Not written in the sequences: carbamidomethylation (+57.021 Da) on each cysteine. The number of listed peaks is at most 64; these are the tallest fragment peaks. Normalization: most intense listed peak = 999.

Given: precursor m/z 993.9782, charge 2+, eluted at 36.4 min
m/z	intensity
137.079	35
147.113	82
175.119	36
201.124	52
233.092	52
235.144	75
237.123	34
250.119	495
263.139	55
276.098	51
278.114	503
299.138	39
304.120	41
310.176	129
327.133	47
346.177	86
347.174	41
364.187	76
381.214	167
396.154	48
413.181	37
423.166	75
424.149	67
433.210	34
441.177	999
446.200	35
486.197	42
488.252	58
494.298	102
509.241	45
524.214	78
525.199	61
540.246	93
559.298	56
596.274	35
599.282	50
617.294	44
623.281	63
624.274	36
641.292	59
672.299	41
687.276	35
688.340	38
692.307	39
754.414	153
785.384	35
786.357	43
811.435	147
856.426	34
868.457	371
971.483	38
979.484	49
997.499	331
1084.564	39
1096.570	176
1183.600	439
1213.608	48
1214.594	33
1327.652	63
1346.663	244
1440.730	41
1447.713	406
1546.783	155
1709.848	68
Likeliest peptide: NYYVTYSVEGGPYLAYK
Match confidence: very high
PTMs: none | Formula: C95H131N19O28 | Calculated mass: 1985.9411 Da | Mass error: +0.4 ppm | Backbone bonds with an ion: 14 of 16 | Order not shown by the fragments: N1-Y2, P12-Y13
Annotated peaks:
147.113  y1
201.124  int(VT)
235.144  int(YV-CO)
250.119  a2
263.139  int(YV)
278.114  b2
299.138  int(YY-CO)
310.176  y2
327.133  int(YY)
364.187  y3-NH3
381.214  y3
413.181  a3
423.166  b3-H2O
424.149  b3-NH3
441.177  b3
494.298  y4
540.246  b4
623.281  b5-H2O
641.292  b5
754.414  y6
811.435  y7
868.457  y8
979.484  y9-H2O
997.499  y9
1096.570  y10
1183.600  y11
1346.663  y12
1447.713  y13
1546.783  y14
1709.848  y15

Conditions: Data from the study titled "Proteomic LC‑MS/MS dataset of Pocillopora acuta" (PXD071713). Species: Pocillopora acuta. Proteins were cut into peptides with trypsin. MS instrument: Q Exactive HF | fragmentation: HCD.